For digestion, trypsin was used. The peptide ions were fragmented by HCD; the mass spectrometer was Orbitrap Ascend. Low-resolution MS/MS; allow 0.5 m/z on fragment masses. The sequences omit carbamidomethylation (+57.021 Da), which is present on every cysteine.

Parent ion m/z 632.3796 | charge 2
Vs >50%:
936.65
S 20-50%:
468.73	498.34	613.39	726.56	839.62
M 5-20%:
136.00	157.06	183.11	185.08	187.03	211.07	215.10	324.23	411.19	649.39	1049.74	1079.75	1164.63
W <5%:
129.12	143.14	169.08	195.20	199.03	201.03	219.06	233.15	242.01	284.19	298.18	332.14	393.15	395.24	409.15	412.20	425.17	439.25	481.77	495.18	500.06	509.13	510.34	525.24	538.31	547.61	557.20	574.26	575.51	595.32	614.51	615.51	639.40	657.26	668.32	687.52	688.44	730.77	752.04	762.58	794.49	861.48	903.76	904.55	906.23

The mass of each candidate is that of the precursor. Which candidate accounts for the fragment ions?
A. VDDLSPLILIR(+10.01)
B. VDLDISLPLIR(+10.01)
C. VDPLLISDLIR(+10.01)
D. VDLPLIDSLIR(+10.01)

It's D: VDLPLIDSLIR(+10.01). For the b and y ions, the match counts are 8 for A, 10 for B, 13 for C and 16 for D.

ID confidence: 99%
Assignments: 936.65 y8+, 468.73 y8++, 726.56 y6+, 613.39 y5+, 498.34 y4+, 839.62 y7+, 215.10 b2+, 411.19 y3+, 185.08 y1+, 1049.74 y9+, 1164.63 y10+, 1079.75 b10+, 187.03 a2+, 425.17 b4+, 298.18 y2+, 614.51 y5+ isotope, 412.20 y3+ isotope, 538.31 b5+, 595.32 y5-H2O+